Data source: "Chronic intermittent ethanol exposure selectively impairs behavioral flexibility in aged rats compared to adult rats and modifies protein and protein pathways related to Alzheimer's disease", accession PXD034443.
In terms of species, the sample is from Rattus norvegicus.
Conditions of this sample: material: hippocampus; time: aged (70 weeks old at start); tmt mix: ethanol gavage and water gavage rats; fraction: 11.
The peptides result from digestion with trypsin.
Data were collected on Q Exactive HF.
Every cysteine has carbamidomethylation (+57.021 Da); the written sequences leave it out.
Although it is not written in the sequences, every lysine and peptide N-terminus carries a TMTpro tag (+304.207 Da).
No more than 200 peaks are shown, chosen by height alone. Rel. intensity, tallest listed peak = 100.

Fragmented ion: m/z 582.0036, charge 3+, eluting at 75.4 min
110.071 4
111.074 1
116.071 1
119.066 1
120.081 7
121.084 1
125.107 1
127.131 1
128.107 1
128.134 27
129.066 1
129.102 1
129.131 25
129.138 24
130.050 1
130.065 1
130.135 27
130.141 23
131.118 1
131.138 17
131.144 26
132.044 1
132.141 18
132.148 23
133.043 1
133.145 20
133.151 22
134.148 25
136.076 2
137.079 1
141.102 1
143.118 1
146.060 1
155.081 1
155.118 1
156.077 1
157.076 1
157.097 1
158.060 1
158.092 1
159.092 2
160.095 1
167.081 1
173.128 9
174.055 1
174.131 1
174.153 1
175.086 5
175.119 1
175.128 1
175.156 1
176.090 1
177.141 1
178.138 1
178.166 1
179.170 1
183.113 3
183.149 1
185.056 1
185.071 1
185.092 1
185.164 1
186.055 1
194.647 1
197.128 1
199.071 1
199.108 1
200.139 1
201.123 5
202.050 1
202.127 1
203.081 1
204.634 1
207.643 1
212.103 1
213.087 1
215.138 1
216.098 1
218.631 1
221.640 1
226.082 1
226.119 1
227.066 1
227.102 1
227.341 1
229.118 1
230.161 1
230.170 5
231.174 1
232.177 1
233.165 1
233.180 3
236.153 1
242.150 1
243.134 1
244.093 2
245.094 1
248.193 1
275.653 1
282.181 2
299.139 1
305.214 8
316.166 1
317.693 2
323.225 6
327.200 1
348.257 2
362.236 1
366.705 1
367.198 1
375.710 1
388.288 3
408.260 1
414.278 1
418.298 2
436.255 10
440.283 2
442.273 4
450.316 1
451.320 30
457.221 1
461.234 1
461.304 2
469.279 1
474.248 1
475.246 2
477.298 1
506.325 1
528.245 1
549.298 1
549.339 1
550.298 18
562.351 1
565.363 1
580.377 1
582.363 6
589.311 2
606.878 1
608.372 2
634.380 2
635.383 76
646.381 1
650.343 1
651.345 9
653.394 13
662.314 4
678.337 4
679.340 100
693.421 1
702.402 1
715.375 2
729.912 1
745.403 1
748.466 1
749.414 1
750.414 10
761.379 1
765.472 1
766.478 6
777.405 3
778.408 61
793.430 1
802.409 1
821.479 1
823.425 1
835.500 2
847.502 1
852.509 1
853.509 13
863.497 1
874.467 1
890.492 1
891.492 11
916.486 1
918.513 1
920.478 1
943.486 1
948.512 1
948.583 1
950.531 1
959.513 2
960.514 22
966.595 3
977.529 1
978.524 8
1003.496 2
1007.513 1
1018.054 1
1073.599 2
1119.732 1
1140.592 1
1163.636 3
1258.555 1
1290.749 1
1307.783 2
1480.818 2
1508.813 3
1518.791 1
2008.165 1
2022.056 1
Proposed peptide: MNEVISLW(ox)K, strong
Modified residues: oxidation on W8
Calculated monoisotopic mass: 1742.9886 Da
Backbone bonds with an ion: 8 of 8
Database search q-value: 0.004
Observed mass: 1742.989 Da
Order not shown by the fragments: none
Fragment matches: {"127.131": "tag reporter", "128.134": "tag reporter", "129.131": "tag reporter", "129.138": "tag reporter", "130.135": "tag reporter", "130.141": "tag reporter", "131.138": "tag reporter", "131.144": "tag reporter", "132.141": "tag reporter", "132.148": "tag reporter", "133.145": "tag reporter", "133.151": "tag reporter", "134.148": "tag reporter", "159.092": "imm. W", "160.095": "imm. W iso1", "173.128": "int(IS-CO)", "174.131": "int(IS-CO) iso1", "183.113": "int(IS-H2O)", "201.123": "int(IS)", "202.127": "int(IS) iso1", "216.098": "int(NE-CO)", "226.082": "int(NE-H2O)", "229.118": "int(EV)", "244.093": "int(NE)", "245.094": "int(NE) iso1", "305.214": "cleaved tag", "316.166": "int(LW(ox))", "327.200": "y2^2", "408.260": "a1", "436.255": "b1", "451.320": "y1", "550.298": "b2", "635.383": "y2-H2O", "651.345": "a3", "653.394": "y2", "662.314": "b3-NH3", "679.340": "b3", "748.466": "y3-H2O", "750.414": "a4", "761.379": "b4-NH3", "766.478": "y3", "778.408": "b4", "835.500": "y4-H2O", "853.509": "y4", "863.497": "a5", "874.467": "b5-NH3", "891.492": "b5", "948.583": "y5-H2O", "950.531": "a6", "960.514": "b6-H2O", "966.595": "y5", "978.524": "b6", "1073.599": "b7-H2O"}